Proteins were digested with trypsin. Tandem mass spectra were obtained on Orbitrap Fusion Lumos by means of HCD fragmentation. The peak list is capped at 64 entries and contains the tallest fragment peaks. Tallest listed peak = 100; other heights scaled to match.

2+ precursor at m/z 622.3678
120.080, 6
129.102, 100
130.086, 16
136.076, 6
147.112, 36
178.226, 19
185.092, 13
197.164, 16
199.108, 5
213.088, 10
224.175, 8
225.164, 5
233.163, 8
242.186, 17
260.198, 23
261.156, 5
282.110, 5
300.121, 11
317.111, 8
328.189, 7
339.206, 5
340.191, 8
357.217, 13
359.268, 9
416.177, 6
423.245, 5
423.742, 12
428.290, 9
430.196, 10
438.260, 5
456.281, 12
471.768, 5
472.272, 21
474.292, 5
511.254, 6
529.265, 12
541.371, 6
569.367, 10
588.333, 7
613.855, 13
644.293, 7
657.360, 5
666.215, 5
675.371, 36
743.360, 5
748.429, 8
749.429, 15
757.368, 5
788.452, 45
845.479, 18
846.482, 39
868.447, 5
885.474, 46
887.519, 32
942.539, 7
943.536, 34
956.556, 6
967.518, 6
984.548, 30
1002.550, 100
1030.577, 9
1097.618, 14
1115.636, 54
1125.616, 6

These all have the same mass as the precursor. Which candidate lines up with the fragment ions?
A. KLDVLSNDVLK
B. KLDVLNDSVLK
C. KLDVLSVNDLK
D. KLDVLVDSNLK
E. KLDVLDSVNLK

The peptide is KLDVLSNDVLK (A). Count of matched b and y ions: 17 for A, 15 for B, 14 for C, 13 for D and 13 for E.

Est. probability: 99%
Fragment assignments:
y1-H2O	129.102
y1-NH3	130.086
y1	147.112
b2-H2O	224.175
b2-NH3	225.164
b2	242.186
y2	260.198
internal SND	317.111
internal LDV	328.189
b3-H2O	339.206
b3-NH3	340.191
b3	357.217
y3	359.268
internal SNDV	416.177
a4	428.290
internal LSND	430.196
b4	456.281
y4	474.292
a5	541.371
b5	569.367
y5	588.333
precursor-NH3^2	613.855
y6-H2O	657.360
y6	675.371
y7	788.452
b8-NH3	868.447
b8	885.474
y8	887.519
b9-NH3	967.518
b9	984.548
y9	1002.550
b10	1097.618
y10	1115.636